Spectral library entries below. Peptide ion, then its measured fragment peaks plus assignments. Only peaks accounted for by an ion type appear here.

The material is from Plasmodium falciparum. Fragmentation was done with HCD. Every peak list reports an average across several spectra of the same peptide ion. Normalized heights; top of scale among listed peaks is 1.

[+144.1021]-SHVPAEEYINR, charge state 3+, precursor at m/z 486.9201
102.055 <0.33> "Imm-E"
110.072 <0.70> "Imm-H"
136.076 <0.89> "Imm-Y"
145.109 <1.00> "intact tag"
158.093 <0.10> "y1-NH3"
175.120 <0.51> "y1"
232.142 <0.08> "b1"
272.137 <0.10> "y2-NH3"
289.164 <0.13> "y2"
298.141 <0.09> "int PAE"
351.192 <0.10> "b2-H2O"
369.203 <0.41> "b2"
402.249 <0.25> "y3"
440.278 <0.08> "a3"
468.272 <0.30> "b3"
694.357 <0.16> "y5"
823.399 <0.14> "y6"
ID confidence: firm